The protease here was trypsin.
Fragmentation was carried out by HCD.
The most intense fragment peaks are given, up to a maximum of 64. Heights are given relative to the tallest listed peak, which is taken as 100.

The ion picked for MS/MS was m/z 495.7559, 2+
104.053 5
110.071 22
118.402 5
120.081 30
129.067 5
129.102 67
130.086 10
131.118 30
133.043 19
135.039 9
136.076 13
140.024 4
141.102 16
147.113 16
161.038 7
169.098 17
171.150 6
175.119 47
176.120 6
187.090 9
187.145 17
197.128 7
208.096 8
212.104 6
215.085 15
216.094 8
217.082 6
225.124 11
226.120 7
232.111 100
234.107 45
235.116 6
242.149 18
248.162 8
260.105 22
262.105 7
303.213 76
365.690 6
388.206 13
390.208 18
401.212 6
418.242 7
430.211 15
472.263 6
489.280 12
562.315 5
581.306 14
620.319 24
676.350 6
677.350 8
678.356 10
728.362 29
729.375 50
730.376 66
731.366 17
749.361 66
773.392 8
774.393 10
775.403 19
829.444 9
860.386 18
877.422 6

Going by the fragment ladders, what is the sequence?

Charge 2+ and m/z 495.7559 put the neutral mass of the precursor at 989.497 Da.

y ions in order from the C-terminus, measured from water plus a proton (19.018):
y1 175.119: +156.101 = R
y3 390.208: +215.089 = possibly N + T, or Q + S (order not shown)
y4 489.280: +99.072 = V
y5 620.319: +131.039 = M
y6 749.361: +129.042 = E
y7 877.422: +128.061 = Q
Remainder from the last y ion to MH+: 113.08 = L/I

Putting the steps together: LQEMV(215.089 Da)R. This is not a full sequence. I and L are not distinguished.

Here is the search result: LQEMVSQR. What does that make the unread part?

215.089 Da is SQ, whose residues add up to 215.091.
Whole peptide: calculated 989.496 Da, measured 989.497.

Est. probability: 0.99
Fragment annotation: [(104.053, "imm. M"), (175.119, "y1"), (176.120, "y1 13C"), (225.124, "b2-NH3"), (242.149, "b2"), (390.208, "y3"), (430.211, "y7-H2O²⁺"), (489.280, "y4"), (620.319, "y5"), (749.361, "y6"), (860.386, "y7-NH3"), (877.422, "y7")]